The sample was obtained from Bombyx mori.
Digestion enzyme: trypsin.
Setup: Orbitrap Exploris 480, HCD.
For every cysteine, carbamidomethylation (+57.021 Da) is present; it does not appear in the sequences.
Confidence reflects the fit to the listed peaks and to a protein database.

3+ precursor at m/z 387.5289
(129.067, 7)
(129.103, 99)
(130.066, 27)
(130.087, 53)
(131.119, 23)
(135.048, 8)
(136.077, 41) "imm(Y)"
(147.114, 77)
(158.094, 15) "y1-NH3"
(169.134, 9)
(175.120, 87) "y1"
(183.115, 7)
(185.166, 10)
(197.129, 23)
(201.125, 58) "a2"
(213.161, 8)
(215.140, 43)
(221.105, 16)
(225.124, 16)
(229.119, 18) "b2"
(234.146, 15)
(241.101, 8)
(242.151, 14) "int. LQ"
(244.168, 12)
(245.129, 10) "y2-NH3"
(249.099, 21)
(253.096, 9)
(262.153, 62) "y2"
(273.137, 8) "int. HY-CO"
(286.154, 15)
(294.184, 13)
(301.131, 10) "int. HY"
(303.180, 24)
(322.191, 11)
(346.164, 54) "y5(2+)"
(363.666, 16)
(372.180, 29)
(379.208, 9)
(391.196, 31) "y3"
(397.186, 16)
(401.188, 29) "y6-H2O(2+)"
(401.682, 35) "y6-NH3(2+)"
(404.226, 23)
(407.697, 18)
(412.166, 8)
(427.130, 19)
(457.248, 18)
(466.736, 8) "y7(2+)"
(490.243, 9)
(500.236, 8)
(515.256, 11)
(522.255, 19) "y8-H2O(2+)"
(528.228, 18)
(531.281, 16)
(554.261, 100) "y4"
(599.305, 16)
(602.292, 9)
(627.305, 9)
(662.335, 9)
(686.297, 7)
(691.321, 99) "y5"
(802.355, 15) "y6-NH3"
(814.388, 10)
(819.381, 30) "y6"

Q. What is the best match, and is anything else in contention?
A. VELQHYESR 99%

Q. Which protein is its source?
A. Alpha-2-macroglobulin receptor-associated protein (A0A8R2AG89), residues 306 to 314 (other genes whose proteins hold it: 1).

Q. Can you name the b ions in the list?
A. b2.

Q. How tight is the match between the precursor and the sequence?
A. Taking 387.5280 as the calculated m/z, the error equals +2.3 ppm.